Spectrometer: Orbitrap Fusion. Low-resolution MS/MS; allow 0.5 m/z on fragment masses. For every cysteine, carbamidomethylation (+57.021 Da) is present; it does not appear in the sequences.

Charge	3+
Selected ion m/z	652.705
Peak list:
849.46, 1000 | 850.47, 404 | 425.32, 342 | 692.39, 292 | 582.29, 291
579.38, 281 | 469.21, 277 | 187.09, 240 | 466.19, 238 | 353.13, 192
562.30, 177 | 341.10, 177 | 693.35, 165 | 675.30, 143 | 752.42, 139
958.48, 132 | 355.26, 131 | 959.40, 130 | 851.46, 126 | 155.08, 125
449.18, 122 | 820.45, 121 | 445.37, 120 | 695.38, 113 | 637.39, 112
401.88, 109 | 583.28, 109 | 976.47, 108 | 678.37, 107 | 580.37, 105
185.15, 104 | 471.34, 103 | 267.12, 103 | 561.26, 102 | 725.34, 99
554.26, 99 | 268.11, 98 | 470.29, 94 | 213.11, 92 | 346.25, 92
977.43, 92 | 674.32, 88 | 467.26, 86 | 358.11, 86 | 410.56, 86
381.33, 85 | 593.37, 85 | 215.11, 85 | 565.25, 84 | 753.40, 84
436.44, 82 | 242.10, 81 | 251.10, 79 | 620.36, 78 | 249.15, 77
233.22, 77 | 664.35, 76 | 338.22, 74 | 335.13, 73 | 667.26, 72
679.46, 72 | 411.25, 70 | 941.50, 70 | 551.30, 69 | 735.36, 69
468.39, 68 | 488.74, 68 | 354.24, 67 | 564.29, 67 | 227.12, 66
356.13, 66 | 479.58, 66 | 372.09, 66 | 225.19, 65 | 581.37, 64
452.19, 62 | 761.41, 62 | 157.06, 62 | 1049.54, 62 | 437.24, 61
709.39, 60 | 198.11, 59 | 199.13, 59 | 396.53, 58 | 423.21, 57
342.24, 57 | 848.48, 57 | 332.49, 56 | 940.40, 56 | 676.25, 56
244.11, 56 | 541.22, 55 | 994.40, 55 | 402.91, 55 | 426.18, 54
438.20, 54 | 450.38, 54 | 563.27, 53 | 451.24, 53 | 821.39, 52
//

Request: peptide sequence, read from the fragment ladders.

Precursor record: m/z 652.705 | charge 3+ | neutral mass 1955.093 Da.

y series (read from the C-terminus; start 19.018, water plus a proton):
y ion 155.08: +136.06 = a stretch that the mass alone does not identify
y ion 381.33: +226.25 = possibly E + P, or L/I + L/I (order not shown)
y ion 637.39: +256.06 = a mass that would fit K/Q + K/Q
y ion 752.42: +115.03 = D
y ion 849.46: +97.04 = P
y ion 1049.54: +200.08 = possibly A + E, or L/I + S, or T + V (order not shown)
What remains between the final y ion and the whole peptide (MH+)? 906.56 = a stretch that the mass alone does not identify

In the b series, reading runs from the N-terminus and begins at a proton (1.007):
b ion 353.13: +352.12 = a stretch that the mass alone does not identify
b ion 466.19: +113.06 = L/I
b ion 579.38: +113.19 = L/I
b ion 692.39: +113.01 = L/I
b ion 820.45: +128.06 = K/Q

b 820.45 plus y 1049.54 differs from the neutral mass plus two protons by 87.12 = S

That gives (352.12 Da)LLL(K/Q)S(200.08 Da)PD(256.06 Da)(226.25 Da)(136.06 Da); these steps do not settle the rest. Mass does not tell L from I, so L stands for either.

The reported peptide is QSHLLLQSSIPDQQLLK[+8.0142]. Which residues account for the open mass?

QSH weighs 352.150, for the gap of 352.12.
SI weighs 200.116, for the gap of 200.08.
QQ weighs 256.117, for the gap of 256.06.
LL weighs 226.168, for the gap of 226.25.
K[+8.0142] weighs 136.109, for the gap of 136.06.
Its calculated mass is 1955.093 Da, and the precursor gives 1955.093.

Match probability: 0.99
Peak annotations:
849.46: y_7
850.47: y_7 M+1
425.32: y_7++
692.39: b_6
579.38: b_5
466.19: b_4
353.13: b_3
562.30: b_5-NH3
693.35: b_6 M+1
752.42: y_6
155.08: y_1
449.18: b_4-NH3
820.45: b_7
445.37: b_8-H2O++
637.39: y_5
976.47: b_9-H2O
580.37: b_5 M+1
561.26: b_5-H2O
554.26: b_10++
467.26: b_4 M+1
381.33: y_3
753.40: y_6 M+1
620.36: y_5-NH3
335.13: b_3-H2O
735.36: y_6-NH3
354.24: b_3 M+1
1049.54: y_9
198.11: b_2-H2O
563.27: b_5-NH3 M+1
821.39: b_7 M+1